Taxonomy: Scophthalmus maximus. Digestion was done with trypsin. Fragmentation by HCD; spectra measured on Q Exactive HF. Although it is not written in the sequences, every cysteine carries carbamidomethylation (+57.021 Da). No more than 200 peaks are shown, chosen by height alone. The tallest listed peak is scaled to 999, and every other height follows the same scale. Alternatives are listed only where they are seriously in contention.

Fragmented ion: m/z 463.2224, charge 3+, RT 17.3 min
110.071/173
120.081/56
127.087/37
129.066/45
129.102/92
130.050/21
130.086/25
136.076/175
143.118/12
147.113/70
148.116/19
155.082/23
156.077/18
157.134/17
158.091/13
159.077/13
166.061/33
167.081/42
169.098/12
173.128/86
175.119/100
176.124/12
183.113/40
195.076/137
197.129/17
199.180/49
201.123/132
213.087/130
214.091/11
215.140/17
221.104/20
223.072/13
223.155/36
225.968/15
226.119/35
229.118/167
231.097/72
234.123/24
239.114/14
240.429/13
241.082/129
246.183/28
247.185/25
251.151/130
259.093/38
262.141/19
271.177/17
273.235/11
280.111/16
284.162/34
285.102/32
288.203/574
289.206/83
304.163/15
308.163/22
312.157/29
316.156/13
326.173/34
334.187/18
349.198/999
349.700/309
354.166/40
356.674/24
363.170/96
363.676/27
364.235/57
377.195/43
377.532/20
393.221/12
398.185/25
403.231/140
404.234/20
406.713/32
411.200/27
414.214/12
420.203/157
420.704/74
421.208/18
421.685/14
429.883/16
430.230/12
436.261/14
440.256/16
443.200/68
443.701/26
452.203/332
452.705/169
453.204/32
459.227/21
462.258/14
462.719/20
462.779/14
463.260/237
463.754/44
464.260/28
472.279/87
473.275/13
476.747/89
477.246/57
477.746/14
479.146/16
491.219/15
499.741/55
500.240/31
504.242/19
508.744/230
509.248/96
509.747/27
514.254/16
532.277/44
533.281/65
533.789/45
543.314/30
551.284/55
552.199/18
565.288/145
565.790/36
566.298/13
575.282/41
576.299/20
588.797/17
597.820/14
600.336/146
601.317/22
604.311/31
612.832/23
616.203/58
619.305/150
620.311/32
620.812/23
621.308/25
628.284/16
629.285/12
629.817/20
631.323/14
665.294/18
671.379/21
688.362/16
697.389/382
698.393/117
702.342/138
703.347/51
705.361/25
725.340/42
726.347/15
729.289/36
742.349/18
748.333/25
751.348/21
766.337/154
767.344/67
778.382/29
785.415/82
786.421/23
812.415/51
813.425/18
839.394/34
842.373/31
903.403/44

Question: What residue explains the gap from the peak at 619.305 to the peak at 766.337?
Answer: Taking the difference yields 147.032, in agreement with methionine (M) with oxidation, residue mass 147.035.

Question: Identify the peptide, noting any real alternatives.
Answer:
  EELLHM(+15.99)SEDLR, 99%

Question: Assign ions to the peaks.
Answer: 110.071 is immonium H; 158.091 is y1-NH3; 175.119 is y1; 176.124 is y1 13C; 231.097 is a2; 241.082 is b2-H2O; 259.093 is b2; 271.177 is y2-NH3; 288.203 is y2; 289.206 is y2 13C; 354.166 is b3-H2O; 364.235 is LLH internal; 377.195 is y9³⁺; 377.532 is y9³⁺ 13C; 398.185 is LHM(+15.99) internal; 403.231 is y3; 404.234 is y3 13C; 420.203 is y7-CH4SO²⁺; 420.704 is y7-CH4SO²⁺ 13C; 421.208 is y7-CH4SO²⁺ 13C2; 443.200 is y7-H2O²⁺; 443.701 is y7-H2O²⁺ 13C; 452.203 is y7²⁺; 452.705 is y7²⁺ 13C; 453.204 is y7²⁺ 13C2; 476.747 is y8-CH4SO²⁺; 477.246 is y8-CH4SO²⁺ 13C; 477.746 is y8-CH4SO²⁺ 13C2; 479.146 is M(+15.99)SED internal; 499.741 is y8-H2O²⁺; 500.240 is y8-H2O²⁺ 13C; 508.744 is y8²⁺; 509.248 is y8²⁺ 13C; 509.747 is y8²⁺ 13C2; 532.277 is y4; 565.288 is y9²⁺; 565.790 is y9²⁺ 13C; 604.311 is b5-H2O; 619.305 is y5; 620.311 is y5 13C; 702.342 is y6-CH4SO; 703.347 is y6-CH4SO 13C; 705.361 is b6-CH4SO; 748.333 is y6-H2O; 751.348 is b6-H2O; 766.337 is y6; 767.344 is y6 13C; 903.403 is y7
Looks chimeric with: IDPGAPLDK (2+), giving 147.113 is y1; 229.118 is b2; 262.141 is y2; 326.173 is b3; 472.279 is y4; 543.314 is y5; 551.284 is b6; 600.336 is y6; 697.389 is y7; 812.415 is y8